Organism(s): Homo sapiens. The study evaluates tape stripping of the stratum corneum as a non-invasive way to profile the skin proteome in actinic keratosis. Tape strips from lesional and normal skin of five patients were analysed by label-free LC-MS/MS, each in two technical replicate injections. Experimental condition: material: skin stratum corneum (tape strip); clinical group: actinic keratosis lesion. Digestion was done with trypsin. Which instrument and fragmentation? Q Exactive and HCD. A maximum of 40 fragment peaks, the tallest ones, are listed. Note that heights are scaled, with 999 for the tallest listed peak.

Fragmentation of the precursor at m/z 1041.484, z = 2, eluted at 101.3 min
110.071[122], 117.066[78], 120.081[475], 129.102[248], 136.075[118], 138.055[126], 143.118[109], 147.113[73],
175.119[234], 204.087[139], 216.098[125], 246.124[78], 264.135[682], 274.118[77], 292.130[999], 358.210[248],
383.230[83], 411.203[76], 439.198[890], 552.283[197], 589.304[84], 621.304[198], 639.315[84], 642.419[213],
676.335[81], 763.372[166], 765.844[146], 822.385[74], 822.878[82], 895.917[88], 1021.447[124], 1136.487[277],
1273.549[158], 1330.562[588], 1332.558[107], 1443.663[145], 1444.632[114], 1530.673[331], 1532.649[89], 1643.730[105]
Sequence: [Carbamidomethyl]-SFFISLGHDEESSGTGAQR
ID confidence: likely, 70%
Precursor neutral mass: 2080.953 Da
Peak annotations:
imm(H)	110.07
a1	117.07
imm(F)	120.08
y1	175.12
internal GTG	216.10
a2	264.14
b2-H2O	274.12
b2	292.13
a3	411.20
b3	439.20
b4	552.28
y6	589.30
b5-H2O	621.30
b5	639.32
y7	676.34
y8	763.37
y15 2+	765.84
y16 2+	822.39
y17 2+	895.92
y10	1021.45
y11	1136.49
y12	1273.55
y13	1330.56
y14	1443.66
y15	1530.67
b14-H2O	1532.65